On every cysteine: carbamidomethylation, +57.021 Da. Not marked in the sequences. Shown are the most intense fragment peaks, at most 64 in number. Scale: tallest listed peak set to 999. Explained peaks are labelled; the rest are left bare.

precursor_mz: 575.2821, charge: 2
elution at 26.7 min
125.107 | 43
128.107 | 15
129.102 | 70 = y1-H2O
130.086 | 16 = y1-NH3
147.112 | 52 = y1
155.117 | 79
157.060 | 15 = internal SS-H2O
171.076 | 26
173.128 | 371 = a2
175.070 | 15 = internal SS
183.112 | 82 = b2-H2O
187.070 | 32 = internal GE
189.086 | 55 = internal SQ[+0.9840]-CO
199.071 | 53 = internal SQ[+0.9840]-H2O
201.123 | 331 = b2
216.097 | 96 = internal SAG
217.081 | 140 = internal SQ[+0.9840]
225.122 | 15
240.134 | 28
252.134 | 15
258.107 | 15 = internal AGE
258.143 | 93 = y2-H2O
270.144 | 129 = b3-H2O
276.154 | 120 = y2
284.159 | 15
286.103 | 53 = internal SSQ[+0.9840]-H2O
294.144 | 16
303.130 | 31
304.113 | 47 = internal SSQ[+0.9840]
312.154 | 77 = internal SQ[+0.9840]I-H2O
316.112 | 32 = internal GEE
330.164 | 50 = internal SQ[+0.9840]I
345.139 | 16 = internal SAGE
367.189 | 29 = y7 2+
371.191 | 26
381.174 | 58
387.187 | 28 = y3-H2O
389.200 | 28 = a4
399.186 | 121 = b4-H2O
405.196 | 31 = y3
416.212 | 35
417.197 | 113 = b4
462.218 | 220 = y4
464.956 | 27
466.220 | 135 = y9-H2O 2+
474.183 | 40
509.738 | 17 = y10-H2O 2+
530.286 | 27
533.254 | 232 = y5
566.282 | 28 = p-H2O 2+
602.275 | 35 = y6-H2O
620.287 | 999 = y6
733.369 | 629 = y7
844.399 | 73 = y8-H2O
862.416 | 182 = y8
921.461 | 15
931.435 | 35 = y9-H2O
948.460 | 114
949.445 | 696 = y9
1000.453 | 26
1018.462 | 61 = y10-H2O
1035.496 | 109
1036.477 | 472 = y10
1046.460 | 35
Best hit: LSSQ[+0.9840]ISAGEEK
Confidence: 99%
Modified residues: deamidation on Q4 | Precursor error: -5.6 ppm | Matched intensity: 88% | Bond coverage: 10 of 10 | Taxon: Homo sapiens | Precursor neutral mass: 1148.550 Da | Residues the ladder does not order: none

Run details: Species: Homo sapiens. Proteins were digested with trypsin. Fragmentation mode: HCD.